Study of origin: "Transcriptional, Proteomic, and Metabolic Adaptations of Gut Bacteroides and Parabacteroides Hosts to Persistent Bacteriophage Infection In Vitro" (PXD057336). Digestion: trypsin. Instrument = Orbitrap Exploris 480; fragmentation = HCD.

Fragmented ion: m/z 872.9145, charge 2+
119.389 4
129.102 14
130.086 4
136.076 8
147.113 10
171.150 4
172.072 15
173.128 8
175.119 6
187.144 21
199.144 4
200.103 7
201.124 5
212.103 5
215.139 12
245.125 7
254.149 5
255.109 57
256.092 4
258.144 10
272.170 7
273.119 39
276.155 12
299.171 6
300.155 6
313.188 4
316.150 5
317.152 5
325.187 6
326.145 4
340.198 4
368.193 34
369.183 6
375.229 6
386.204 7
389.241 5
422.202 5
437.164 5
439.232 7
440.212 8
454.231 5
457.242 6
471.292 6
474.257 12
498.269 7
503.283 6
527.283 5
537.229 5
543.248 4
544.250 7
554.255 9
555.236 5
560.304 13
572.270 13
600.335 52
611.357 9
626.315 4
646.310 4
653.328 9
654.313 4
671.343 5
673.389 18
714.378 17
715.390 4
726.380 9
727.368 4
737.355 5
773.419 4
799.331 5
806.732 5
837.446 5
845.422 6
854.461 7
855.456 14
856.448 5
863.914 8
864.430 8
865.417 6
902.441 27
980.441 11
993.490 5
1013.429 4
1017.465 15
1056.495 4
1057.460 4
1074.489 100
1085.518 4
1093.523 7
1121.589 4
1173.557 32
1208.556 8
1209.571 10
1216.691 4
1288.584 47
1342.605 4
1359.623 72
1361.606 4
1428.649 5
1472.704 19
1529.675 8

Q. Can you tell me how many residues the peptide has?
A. The peptide has 17 residues.

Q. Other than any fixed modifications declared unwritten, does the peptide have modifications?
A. No, there is none to report.

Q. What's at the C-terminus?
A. K, that is, lysine.

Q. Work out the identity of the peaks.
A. 147.113 is y1 +K; 276.155 is y2 +E; 389.241 is y3 +I; 503.283 is y4 +N; 600.335 is y5 +P; 714.378 is y6 +N; 845.422 is y7 +M; 902.441 is y8 +G; 1017.465 is y9 +D; 1074.489 is y10 +G; 1173.557 is y11 +V; 1288.584 is y12 +D; 1359.623 is y13 +A; 1472.704 is y14 +I; 172.072 is b2 +NG; 273.119 is b3 +T; 386.204 is b4 +I; 457.242 is b5 +A; 572.270 is b6 +D; 671.343 is b7 +V; 129.102 is y1-H2O; 130.086 is y1-NH3; 258.144 is y2-H2O; 1057.460 is y10-NH3; 1342.605 is y13-NH3; 255.109 is b3-H2O; 256.092 is b3-NH3; 368.193 is b4-H2O; 439.232 is b5-H2O; 440.212 is b5-NH3; 554.255 is b6-H2O; 555.236 is b6-NH3; 653.328 is b7-H2O; 654.313 is b7-NH3; 1013.429 is b11-H2O; 245.125 is a3; 863.914 is prec-H2O 2+; 212.103 is internal NP; 300.155 is internal IAD; 325.187 is internal PNI; 326.145 is internal NPN; 454.231 is internal PNIE

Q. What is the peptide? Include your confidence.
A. NGTIADVGDGMNPNIEK
Posterior probability: 99%
Likely co-fragmented peptide: TITGYDIDQSNTYPR (2+), giving 175.119 is y1; 215.139 is b2; 272.170 is y2; 737.355 is y6; 865.417 is y7; 980.441 is y8; 1093.523 is y9; 1208.556 is y10; 1428.649 is y12